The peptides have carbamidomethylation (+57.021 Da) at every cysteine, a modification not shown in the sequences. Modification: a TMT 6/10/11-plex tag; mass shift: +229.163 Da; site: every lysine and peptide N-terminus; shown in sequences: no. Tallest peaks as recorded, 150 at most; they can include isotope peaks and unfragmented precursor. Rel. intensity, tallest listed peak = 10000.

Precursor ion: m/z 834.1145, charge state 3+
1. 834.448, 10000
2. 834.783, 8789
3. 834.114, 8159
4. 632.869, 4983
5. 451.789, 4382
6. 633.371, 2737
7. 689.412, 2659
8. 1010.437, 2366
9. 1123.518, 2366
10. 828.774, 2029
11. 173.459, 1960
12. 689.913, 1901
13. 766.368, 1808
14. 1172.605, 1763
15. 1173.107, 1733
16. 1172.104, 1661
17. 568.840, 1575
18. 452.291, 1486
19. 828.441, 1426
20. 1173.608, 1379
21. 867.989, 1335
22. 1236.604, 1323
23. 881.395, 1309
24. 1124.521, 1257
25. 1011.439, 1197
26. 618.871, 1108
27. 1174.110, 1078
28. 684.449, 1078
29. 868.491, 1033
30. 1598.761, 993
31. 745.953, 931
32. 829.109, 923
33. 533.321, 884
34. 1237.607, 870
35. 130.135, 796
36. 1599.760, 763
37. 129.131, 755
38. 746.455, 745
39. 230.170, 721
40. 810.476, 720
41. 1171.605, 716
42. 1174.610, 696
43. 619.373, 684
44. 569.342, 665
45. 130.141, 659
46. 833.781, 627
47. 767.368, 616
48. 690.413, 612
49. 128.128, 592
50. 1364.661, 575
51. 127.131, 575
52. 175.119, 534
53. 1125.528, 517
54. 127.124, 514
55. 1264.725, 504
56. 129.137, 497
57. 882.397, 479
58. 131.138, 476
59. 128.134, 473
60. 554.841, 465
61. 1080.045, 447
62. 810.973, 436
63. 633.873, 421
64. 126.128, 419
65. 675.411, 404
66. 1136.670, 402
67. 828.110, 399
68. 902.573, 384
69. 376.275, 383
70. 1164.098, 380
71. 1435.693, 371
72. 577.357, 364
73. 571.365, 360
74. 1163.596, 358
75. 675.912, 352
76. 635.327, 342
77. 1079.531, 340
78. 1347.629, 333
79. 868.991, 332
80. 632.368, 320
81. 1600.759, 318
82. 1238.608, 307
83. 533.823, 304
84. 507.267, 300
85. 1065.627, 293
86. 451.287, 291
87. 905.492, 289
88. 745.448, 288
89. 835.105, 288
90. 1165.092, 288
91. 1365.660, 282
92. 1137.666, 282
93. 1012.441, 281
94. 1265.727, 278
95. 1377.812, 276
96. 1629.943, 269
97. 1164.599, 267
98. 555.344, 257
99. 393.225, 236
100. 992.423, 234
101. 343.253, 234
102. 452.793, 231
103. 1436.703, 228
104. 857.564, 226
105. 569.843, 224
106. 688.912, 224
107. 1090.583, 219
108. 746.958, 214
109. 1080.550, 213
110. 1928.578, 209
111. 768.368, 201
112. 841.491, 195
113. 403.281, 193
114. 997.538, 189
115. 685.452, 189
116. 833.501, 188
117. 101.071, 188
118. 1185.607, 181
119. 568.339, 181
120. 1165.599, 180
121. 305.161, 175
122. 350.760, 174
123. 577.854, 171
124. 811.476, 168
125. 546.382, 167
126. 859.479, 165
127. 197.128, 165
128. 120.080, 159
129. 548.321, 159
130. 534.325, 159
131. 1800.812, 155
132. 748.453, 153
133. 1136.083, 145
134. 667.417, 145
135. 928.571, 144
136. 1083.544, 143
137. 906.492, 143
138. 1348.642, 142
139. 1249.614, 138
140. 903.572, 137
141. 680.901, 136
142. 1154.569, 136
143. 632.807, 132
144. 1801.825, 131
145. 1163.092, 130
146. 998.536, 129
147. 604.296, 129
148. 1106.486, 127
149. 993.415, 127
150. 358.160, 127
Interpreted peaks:
| m/z | ion |
|---|---|
| 101.071 | Imm-Q |
| 120.080 | Imm-F |
| 126.128 | tag reporter |
| 127.124 | tag reporter |
| 127.131 | tag reporter |
| 128.128 | tag reporter |
| 128.134 | tag reporter |
| 129.131 | tag reporter |
| 129.137 | tag reporter |
| 130.135 | tag reporter |
| 130.141 | tag reporter |
| 131.138 | tag reporter |
| 175.119 | y1+ |
| 230.170 | tag ion |
| 305.161 | y2-NH3+ |
| 343.253 | b1+ |
| 350.760 | b2++ |
| 358.160 | int LED |
| 393.225 | y3+ |
| 451.789 | b4++ |
| 452.291 | b4++ iso1 |
| 452.793 | b4++ iso2 |
| 507.267 | y4+ |
| 533.321 | b5++ |
| 533.823 | b5++ iso1 |
| 534.325 | b5++ iso2 |
| 568.840 | b6++ |
| 569.342 | b6++ iso1 |
| 569.843 | b6++ iso2 |
| 632.869 | b7++ |
| 633.371 | b7++ iso1 |
| 633.873 | b7++ iso2 |
| 635.327 | y5+ |
| 680.901 | b8-NH3++ |
| 689.412 | b8++ |
| 689.913 | b8++ iso1 |
| 690.413 | b8++ iso2 |
| 745.953 | b9++ |
| 746.455 | b9++ iso1 |
| 746.958 | b9++ iso2 |
| 766.368 | y6+ |
| 767.368 | y6+ iso1 |
| 768.368 | y6+ iso2 |
| 810.476 | b10++ |
| 810.973 | b10++ iso1 |
| 811.476 | b10++ iso2 |
| 828.110 | parent-H2O+++ |
| 828.441 | parent-NH3+++ |
| 828.774 | parent-NH3+++ iso1 |
| 829.109 | parent-NH3+++ iso2 |
| 834.114 | parent+++ |
| 834.448 | parent+++ iso1 |
| 834.783 | parent+++ iso2 |
| 859.479 | b11-NH3++ |
| 867.989 | b11++ |
| 868.491 | b11++ iso1 |
| 868.991 | b11++ iso2 |
| 881.395 | y7+ |
| 882.397 | y7+ iso1 |
| 902.573 | b4+ |
| 903.572 | b4+ iso1 |
| 992.423 | y8-H2O+ |
| 997.538 | b13++ |
| 1010.437 | y8+ |
| 1011.439 | y8+ iso1 |
| 1012.441 | y8+ iso2 |
| 1065.627 | b5+ |
| 1106.486 | y9-NH3+ |
| 1123.518 | y9+ |
| 1124.521 | y9+ iso1 |
| 1125.528 | y9+ iso2 |
| 1136.670 | b6+ |
| 1137.666 | b6+ iso1 |
| 1236.604 | y10+ |
| 1237.607 | y10+ iso1 |
| 1238.608 | y10+ iso2 |
| 1264.725 | b7+ |
| 1265.727 | b7+ iso1 |
| 1347.629 | y11-NH3+ |
| 1348.642 | y11-NH3+ iso1 |
| 1364.661 | y11+ |
| 1365.660 | y11+ iso1 |
| 1377.812 | b8+ |
| 1435.693 | y12+ |
| 1436.703 | y12+ iso1 |
| 1598.761 | y13+ |
| 1599.760 | y13+ iso1 |
| 1600.759 | y13+ iso2 |
| 1800.812 | y15+ |
| 1801.825 | y15+ iso1 |
Top hit: IKSDYAQLLEDMQNAFR
Estimated probability: 0.99
Mods: only the fixed ones | Calculated monoisotopic mass: 2499.3197 Da | Precursor error: +0.8 ppm | Cleavages seen: 14 of 16 | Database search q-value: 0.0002 | From protein: V-type proton ATPase catalytic subunit A (ATP6V1A, P38606) | Protein positions: 597-613 | Taxon: Homo sapiens | Measured neutral mass: 2499.322 Da | Residues the ladder does not order: S3-D4, A15-F16

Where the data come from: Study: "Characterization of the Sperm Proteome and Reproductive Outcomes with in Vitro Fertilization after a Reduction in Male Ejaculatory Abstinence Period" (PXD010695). Sample origin: Homo sapiens. Digested with trypsin. Tandem mass spectra were obtained on Orbitrap Fusion by means of HCD fragmentation.